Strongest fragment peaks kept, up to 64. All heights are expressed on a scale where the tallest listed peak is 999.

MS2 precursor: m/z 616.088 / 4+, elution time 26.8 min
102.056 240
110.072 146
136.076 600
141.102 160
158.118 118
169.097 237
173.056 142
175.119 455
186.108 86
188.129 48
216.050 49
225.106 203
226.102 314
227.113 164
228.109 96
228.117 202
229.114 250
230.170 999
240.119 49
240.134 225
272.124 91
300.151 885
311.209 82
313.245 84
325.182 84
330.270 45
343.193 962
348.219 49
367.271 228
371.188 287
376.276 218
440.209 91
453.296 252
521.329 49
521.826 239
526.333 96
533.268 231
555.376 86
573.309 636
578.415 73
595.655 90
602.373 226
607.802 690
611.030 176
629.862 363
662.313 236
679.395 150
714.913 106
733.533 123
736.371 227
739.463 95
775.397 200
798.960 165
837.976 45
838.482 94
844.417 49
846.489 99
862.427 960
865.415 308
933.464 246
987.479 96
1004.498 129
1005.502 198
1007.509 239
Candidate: [+229.1629]-DK[+100.0160]YEPAAVSEHGDK[+229.1629]K[+229.1629] (90%)
Modifications: a TMT 6/10/11-plex tag on the N-terminus, succinylation on K2, a TMT 6/10/11-plex tag on K14 and a TMT 6/10/11-plex tag on K15
Bond coverage: 10 of 14
Protein match: Sodium/potassium-transporting ATPase subunit alpha-1 (Atp1a1, Q8VDN2)
Location: 8-22
Species: Mus musculus
Order not shown by the fragments: D1-K2, P5-A6, S9-E10, G12-D13
Labelled peaks:
376.276  y1
733.533  y2
367.271  y2++
453.296  y4++
521.826  y5++
348.219  y5+++
629.862  y7++
679.395  y8++
714.913  y9++
798.960  y11++
573.309  b2
736.371  b3
865.415  b4
240.134  internal PAA
102.056  imm(E)
110.072  imm(H)
136.076  imm(Y)
230.170  tag ion

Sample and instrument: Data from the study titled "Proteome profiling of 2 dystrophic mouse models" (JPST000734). Sample source (organism): Mus musculus. Conditions of this sample: strain: C57BL/6 background; material: tibialis anterior muscle; health: mixed: healthy and Duchenne muscular dystrophy models; time: 80 weeks of age; multiplexed genotypes: wild type, mdx, mdx52 (3 mice each); fraction: IEF fraction 51. Digestion protease: trypsin. Spectra were acquired by HCD fragmentation; the instrument was Q Exactive.